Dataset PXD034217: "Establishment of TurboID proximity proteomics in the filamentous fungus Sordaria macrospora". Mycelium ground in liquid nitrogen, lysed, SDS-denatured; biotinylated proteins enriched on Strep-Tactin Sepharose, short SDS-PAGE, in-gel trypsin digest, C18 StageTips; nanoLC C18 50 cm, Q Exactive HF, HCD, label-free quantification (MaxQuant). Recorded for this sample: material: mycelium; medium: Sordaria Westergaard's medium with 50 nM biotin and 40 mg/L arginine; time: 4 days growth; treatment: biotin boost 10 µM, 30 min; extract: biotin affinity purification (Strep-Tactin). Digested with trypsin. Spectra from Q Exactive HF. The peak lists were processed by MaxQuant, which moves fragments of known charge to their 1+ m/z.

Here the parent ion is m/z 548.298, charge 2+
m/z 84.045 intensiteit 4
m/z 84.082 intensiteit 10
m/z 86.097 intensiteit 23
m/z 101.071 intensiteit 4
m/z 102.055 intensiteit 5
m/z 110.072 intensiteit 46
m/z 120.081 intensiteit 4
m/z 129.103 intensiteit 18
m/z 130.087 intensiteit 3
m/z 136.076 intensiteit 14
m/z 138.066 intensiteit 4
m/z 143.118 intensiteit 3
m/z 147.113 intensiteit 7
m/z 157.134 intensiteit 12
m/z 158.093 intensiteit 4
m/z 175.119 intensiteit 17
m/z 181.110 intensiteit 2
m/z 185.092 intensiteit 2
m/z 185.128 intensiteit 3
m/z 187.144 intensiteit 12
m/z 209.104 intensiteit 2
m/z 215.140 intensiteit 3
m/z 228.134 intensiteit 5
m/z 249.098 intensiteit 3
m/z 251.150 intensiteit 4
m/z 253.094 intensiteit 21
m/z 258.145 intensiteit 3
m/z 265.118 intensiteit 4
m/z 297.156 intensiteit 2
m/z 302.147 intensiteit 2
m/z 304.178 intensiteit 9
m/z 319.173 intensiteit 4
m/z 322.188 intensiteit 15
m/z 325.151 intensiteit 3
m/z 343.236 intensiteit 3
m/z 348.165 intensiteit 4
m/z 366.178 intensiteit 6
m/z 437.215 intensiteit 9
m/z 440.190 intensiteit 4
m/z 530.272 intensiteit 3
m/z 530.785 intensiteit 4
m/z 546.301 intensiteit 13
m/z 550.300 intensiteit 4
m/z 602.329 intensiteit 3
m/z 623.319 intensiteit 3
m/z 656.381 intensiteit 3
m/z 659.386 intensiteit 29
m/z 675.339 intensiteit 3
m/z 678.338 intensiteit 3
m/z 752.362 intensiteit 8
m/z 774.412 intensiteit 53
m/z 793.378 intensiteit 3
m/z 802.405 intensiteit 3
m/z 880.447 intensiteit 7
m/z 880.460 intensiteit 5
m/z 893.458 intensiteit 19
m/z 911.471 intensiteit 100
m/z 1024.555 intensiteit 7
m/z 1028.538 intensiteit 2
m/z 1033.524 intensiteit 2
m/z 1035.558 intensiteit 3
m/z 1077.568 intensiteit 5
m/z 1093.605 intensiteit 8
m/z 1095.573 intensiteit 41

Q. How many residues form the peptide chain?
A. It has 10 residues.

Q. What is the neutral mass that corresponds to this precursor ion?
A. 1094.581 Da. Working: subtract the proton mass 1.00728 from the m/z, then multiply by 2.

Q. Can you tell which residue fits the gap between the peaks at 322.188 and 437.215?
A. They sit 115.027 apart, and that matches aspartate (D) (residue mass 115.027).

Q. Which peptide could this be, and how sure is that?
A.
  ALHDLVQSGR	secure, 99%

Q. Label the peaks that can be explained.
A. 84.045 is immonium Q-NH3; 86.097 is immonium L/I; 101.071 is immonium Q; 110.072 is immonium H; 157.134 is a2; 158.093 is y1-NH3; 175.119 is y1; 185.128 is b2; 228.134 is VQ internal; 251.150 is LH internal; 253.094 is HD internal; 302.147 is y3-NH3; 304.178 is b3-H2O; 319.173 is y3; 322.188 is b3; 366.178 is LHD internal; 437.215 is b4; 546.301 is y5; 550.300 is b5; 659.386 is y6; 774.412 is y7; 893.458 is y8-H2O; 911.471 is y8; 1024.555 is y9

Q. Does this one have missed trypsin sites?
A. None present.

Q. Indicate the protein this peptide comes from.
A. NADP-dependent oxidoreductase domain-containing protein (SMACR_07934, A0A8S8ZDH5), residues 176 to 185.